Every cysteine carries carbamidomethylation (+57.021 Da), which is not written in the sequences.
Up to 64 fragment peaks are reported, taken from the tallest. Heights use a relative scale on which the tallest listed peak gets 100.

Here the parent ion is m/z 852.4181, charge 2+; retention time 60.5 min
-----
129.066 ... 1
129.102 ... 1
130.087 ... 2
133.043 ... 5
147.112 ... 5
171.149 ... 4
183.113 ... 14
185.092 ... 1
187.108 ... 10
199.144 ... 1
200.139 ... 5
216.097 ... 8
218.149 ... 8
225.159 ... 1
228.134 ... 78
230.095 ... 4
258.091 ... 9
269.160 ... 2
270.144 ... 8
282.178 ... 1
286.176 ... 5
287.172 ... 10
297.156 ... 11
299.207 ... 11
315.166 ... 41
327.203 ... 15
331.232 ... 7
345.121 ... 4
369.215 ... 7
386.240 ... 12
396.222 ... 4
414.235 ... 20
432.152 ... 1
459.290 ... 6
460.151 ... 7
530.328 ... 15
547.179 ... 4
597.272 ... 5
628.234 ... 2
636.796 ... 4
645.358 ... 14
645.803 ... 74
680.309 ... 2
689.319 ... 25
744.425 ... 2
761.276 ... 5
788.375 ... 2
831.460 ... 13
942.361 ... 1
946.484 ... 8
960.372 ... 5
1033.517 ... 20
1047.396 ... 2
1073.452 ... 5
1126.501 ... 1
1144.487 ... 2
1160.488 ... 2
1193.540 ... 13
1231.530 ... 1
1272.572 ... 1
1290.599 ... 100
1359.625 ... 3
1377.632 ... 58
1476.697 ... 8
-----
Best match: GAVVSPCSDSVDAQLAK, 99%
Modified residues: only the fixed ones
Molecular formula: C70H118N20O27S
Precursor mass error: +1.2 ppm
Backbone bonds with an ion: 15 of 16
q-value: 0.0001
Matched peaks: b(2) 129.066 | y(1)-H2O 129.102 | y(1)-NH3 130.087 | imm(C(cam)) 133.043 | y(1) 147.112 | internal-VV-CO 171.149 | internal-SP 185.092 | internal-VS 187.108 | internal-VV 199.144 | a(3) 200.139 | y(2) 218.149 | b(3) 228.134 | internal-PC-CO 230.095 | internal-PC 258.091 | internal-VVS 286.176 | a(4) 299.207 | b(4) 327.203 | y(3) 331.232 | internal-SPC 345.121 | a(5) 386.240 | b(5)-H2O 396.222 | b(5) 414.235 | internal-SPCS 432.152 | y(4) 459.290 | internal-PCSD 460.151 | y(5) 530.328 | internal-PCSDS 547.179 | y(11) 2+ 597.272 | y(12)-H2O 2+ 636.796 | y(6) 645.358 | y(12) 2+ 645.803 | y(13)-H2O 2+ 680.309 | y(13) 2+ 689.319 | y(7) 744.425 | y(8) 831.460 | y(9) 946.484 | y(10) 1033.517 | y(11) 1193.540 | y(12) 1290.599 | y(13)-H2O 1359.625 | y(13) 1377.632 | y(14) 1476.697

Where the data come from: Digestion protease: trypsin.